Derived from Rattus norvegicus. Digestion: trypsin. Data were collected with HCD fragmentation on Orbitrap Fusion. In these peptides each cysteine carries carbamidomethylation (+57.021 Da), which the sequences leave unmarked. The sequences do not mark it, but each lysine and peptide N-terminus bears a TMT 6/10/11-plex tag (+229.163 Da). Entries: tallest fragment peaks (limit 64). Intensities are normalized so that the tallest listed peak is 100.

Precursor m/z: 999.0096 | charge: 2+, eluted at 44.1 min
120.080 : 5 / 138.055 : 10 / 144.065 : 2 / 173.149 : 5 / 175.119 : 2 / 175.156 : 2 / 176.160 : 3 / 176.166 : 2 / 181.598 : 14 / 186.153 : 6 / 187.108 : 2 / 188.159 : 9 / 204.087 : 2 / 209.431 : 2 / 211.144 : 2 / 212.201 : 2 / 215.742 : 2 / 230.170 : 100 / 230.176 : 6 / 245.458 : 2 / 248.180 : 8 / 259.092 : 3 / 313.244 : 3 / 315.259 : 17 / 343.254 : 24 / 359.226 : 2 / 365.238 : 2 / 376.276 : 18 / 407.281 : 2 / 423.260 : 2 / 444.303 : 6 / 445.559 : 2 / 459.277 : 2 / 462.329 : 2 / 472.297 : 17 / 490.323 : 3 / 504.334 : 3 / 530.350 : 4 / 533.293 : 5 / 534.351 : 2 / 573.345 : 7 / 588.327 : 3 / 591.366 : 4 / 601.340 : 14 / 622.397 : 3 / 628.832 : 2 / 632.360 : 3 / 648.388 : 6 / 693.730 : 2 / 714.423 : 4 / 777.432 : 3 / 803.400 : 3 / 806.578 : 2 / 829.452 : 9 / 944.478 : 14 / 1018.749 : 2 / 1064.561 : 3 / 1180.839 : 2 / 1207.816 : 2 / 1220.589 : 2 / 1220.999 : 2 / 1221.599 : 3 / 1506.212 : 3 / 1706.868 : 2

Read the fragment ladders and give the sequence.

With a charge of 2+, the precursor at m/z 999.0096 amounts to 1996.005 Da as a neutral molecule.

y ions read from the C-terminal end; the starting point is water plus a proton (19.018):
y1 376.276: +357.258 = K(+229.16)
y2 504.334: +128.058 = Q
y3 591.366: +87.032 = S
y4 648.388: +57.022 = G
y5 777.432: +129.044 = E
Between the last y ion and the whole peptide (MH+): 1219.58 = a gap, not read here

The b ions, taken from the N-terminus, build up from a proton (1.007):
b1 343.254: +342.247 = L/I with the terminal +229.16
b2 472.297: +129.043 = E
b3 601.340: +129.043 = E
b4 714.423: +113.083 = L/I
b5 829.452: +115.029 = D
b6 944.478: +115.026 = D
b8 1220.589: +276.111 = a mass that would fit E + F

That gives LEELDD[276.111 Da]EGSQK; these steps do not settle the rest. L is written for L/I.

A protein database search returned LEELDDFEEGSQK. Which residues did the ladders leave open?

FE weighs 276.111, for the gap of 276.111.
Its calculated mass is 1996.004 Da, and the precursor gives 1996.005.

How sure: 0.99
What each peak is: 376.276: y1 +K, 504.334: y2 +Q, 591.366: y3 +S, 648.388: y4 +G, 777.432: y5 +E, 343.254: b1 +L, 472.297: b2 +E, 601.340: b3 +E, 714.423: b4 +L, 829.452: b5 +D, 944.478: b6 +D, 1220.589: b8 +FE, 315.259: a1, 444.303: a2, 573.345: a3, 120.080: imm F, 230.170: tag ion